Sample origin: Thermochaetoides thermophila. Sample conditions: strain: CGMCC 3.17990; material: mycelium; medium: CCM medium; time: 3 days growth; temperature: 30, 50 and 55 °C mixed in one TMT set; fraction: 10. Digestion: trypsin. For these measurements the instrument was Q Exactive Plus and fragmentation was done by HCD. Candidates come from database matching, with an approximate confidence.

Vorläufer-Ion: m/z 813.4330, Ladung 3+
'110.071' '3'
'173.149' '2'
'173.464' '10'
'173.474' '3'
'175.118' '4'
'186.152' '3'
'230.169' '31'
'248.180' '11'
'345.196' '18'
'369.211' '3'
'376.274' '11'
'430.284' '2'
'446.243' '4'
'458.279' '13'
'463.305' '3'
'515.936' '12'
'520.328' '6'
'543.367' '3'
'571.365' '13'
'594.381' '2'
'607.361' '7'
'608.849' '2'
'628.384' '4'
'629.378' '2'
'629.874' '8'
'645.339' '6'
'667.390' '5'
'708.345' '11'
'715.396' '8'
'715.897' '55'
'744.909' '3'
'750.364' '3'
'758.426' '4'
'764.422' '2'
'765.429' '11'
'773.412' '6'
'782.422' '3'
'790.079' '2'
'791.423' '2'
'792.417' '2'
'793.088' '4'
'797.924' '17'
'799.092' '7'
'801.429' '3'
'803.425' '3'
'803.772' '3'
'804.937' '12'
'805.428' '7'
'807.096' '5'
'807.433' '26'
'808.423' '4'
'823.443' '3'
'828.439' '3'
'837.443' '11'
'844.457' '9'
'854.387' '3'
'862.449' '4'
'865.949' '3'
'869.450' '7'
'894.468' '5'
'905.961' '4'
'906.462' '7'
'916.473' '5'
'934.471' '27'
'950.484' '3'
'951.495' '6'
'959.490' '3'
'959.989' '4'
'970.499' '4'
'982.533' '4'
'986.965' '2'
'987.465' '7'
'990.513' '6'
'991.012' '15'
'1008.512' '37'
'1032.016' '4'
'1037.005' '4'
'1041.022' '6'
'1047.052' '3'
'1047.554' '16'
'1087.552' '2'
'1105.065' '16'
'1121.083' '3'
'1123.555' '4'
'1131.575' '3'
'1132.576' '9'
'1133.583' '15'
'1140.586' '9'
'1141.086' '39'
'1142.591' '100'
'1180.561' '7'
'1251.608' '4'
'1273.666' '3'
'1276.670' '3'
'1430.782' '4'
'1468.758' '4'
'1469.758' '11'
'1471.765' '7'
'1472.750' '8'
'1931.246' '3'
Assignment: (+229.16)-DLLGSEGK(+229.16)GDGGEGTSGSK(+229.16) - near certain
Elemental formula: C93[13C]12H175N24[15N]3O38; Calculated mass: 2437.2905 Da; Mass error: -5.5 ppm; Intensity explained: 46%; Backbone bonds with an ion: 16 of 18; From protein: Eukaryotic translation initiation factor 3 subunit F (CTHT_0051990, G0SDJ3); Protein positions: 314-332; Taxon: Chaetomium thermophilum; Precursor neutral mass: 2437.277 Da
Fragment assignments:
- 230.169: tag ion
- 345.196: b1
- 376.274: y1
- 430.284: a2
- 458.279: b2
- 463.305: y2
- 520.328: y3
- 543.367: a3
- 571.365: b3
- 607.361: y4
- 628.384: b4
- 629.874: b8(2+)
- 715.897: b10(2+)
- 765.429: y6
- 797.924: y13(2+)
- 807.433: precursor-H2O(3+)
- 828.439: b13-H2O(2+)
- 837.443: b13(2+)
- 844.457: b6
- 862.449: y14(2+)
- 865.949: b14(2+)
- 894.468: y7
- 905.961: y15(2+)
- 906.462: y15(2+) M+1
- 916.473: b15(2+)
- 934.471: y16(2+)
- 951.495: y8
- 959.989: b16(2+)
- 991.012: y17(2+)
- 1008.512: y9
- 1032.016: b18(2+)
- 1047.554: y18(2+)
- 1180.561: y11
- 1430.782: b10